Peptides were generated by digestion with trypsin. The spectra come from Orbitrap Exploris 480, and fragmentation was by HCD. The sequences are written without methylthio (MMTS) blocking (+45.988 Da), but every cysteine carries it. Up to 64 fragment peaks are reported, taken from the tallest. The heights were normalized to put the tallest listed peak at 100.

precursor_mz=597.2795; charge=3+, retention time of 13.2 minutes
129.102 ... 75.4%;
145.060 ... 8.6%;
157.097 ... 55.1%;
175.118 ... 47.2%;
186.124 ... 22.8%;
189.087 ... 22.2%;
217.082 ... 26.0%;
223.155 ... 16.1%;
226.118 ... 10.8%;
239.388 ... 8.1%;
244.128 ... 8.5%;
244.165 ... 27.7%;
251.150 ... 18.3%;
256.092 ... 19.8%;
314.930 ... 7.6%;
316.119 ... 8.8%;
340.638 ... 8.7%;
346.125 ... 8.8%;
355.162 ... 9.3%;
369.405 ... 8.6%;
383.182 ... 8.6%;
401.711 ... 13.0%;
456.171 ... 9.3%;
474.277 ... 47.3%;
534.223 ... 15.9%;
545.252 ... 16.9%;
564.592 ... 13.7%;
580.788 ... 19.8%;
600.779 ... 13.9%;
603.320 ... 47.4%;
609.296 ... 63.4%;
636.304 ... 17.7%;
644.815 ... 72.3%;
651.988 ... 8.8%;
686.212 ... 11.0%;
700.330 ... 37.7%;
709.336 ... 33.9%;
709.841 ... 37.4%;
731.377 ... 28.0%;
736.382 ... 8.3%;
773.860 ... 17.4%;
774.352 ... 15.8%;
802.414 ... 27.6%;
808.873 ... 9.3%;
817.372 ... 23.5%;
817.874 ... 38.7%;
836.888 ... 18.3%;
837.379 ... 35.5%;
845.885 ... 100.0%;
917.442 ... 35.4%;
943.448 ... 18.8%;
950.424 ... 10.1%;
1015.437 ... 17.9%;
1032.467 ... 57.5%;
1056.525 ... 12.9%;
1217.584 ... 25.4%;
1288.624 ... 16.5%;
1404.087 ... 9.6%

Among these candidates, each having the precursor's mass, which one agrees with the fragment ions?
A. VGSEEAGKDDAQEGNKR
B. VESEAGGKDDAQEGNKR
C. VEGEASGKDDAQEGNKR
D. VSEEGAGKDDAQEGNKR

The answer is A.

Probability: 99%
Peak assignments:
  129.102 a2
  145.060 int. GS
  157.097 b2
  175.118 y1
  186.124 int. GK
  189.087 int. SE-CO
  217.082 int. SE
  226.118 b3-H2O
  244.128 b3
  346.125 int. SEE
  355.162 b4-H2O
  401.711 y7^2
  474.277 y4
  545.252 y15^3
  580.788 y10^2
  600.779 y11-NH3^2
  603.320 y5
  609.296 y11^2
  636.304 y12-NH3^2
  644.815 y12^2
  700.330 y13-H2O^2
  709.336 y13^2
  709.841 y13^2 isotope
  731.377 y6
  773.860 y14^2
  802.414 y7
  817.372 y15^2
  817.874 y15^2 isotope
  845.885 y16^2
  917.442 y8
  1015.437 y9-NH3
  1032.467 y9
  1217.584 y11
  1288.624 y12